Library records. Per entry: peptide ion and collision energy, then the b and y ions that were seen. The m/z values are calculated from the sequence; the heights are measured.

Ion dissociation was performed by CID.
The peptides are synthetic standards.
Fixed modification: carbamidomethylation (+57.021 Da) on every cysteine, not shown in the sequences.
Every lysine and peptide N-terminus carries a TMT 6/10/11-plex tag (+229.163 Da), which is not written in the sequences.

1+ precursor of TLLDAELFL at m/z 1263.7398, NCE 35
444.302	50	b2
557.386	60	b3
672.413	450	b4
743.450	140	b5
872.493	549	b6
985.577	789	b7
1132.645	999	b8

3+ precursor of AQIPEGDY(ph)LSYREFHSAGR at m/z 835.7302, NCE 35
301.207	20	b1
390.210	20	y4
429.266	70	b2
527.268	20	y5
542.350	80	b3
561.776	20	y9^2
605.292	30	y10^2
639.403	10	b4
661.834	10	y11^2
674.337	40	y6
768.445	50	b5
783.348	150	y12^2
803.379	999	y7
851.906	10	b12^2
869.373	70	y14^2
916.427	30	b13^2
933.894	60	y15^2
940.494	90	b7
982.420	90	y16^2
989.961	40	b14^2
1038.962	20	y17^2
1058.491	30	b15^2
1166.036	20	b18^2

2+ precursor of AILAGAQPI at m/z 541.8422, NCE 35
229.155	529	y2
357.213	30	y3
428.250	30	y4
485.272	20	y5
527.375	50	b3
556.309	20	y6
598.413	30	b4
655.434	20	b5
726.471	80	b6
854.530	999	b7

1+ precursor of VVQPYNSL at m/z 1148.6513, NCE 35
329.239	50	b1
428.307	210	b2
556.366	999	b3
593.293	260	y5
653.418	30	b4
721.352	60	y6
816.482	210	b5
820.420	30	y7
930.525	410	b6
1017.557	330	b7